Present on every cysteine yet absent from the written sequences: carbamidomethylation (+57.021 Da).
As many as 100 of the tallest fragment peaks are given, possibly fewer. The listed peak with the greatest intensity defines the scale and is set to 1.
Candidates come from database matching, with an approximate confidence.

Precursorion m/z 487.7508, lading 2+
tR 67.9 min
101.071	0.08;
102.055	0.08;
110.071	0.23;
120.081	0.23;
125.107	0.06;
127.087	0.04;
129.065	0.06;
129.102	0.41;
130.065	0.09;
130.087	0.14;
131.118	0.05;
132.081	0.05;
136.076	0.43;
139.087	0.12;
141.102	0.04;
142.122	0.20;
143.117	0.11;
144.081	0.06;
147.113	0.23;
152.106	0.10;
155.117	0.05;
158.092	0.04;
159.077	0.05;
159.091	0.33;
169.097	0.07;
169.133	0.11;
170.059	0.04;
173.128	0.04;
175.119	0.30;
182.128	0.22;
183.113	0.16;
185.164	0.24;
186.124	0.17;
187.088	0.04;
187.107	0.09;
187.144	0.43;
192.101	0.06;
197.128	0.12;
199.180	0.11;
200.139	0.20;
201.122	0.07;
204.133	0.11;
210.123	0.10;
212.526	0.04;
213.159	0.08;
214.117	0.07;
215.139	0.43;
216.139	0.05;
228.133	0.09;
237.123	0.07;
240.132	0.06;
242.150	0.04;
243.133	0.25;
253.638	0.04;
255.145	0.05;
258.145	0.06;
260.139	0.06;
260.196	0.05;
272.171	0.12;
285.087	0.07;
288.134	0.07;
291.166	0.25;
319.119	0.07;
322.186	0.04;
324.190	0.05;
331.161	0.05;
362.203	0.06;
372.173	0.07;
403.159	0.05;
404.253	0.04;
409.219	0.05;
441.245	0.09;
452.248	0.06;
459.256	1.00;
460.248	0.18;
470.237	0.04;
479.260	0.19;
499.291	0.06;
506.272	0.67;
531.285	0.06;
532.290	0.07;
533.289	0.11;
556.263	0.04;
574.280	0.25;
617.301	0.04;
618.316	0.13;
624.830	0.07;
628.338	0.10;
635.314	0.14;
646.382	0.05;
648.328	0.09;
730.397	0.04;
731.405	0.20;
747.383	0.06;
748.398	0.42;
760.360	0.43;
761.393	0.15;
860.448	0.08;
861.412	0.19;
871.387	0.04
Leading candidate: LTWDPASGK [firm, 99%]
Mods: none; Chemical formula: C44H67N11O14; Calculated monoisotopic mass: 973.4869 Da; Precursor mass error: +0.2 ppm; Backbone bonds with an ion: 8 of 8; Organism: Mus musculus; Observed mass: 973.487 Da; Residues whose order the peaks leave open: none
Peak labels: y1 +K (147.11) | y2 +G (204.13) | y3 +S (291.17) | y4 +A (362.20) | y5 +P (459.26) | y6 +D (574.28) | y7 +W (760.36) | y8 +T (861.41) | b2 +LT (215.14) | y1-18 (129.10) | y1-17 (130.09) | y2-18 (186.12) | y2-17 (187.11) | y5-18 (441.25) | y7-17^2+ (372.17) | b2-18 (197.13) | a2 (187.14) | TWD internal (403.16) | immonium W (159.09)
Looks chimeric with: QVLEPSFR (2+), giving y1 (175.12) | b2 (228.13) | y2 (322.19) | y3 (409.22) | y4 (506.27) | y5 (635.31) | y6 (748.40)

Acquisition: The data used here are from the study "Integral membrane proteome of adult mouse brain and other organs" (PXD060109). The specimen is from Mus musculus. Recorded for this sample: genotype: wild type; material: bladder; extract: integral membrane fraction (carbonate-extracted); time: adult. Digestion enzyme: trypsin.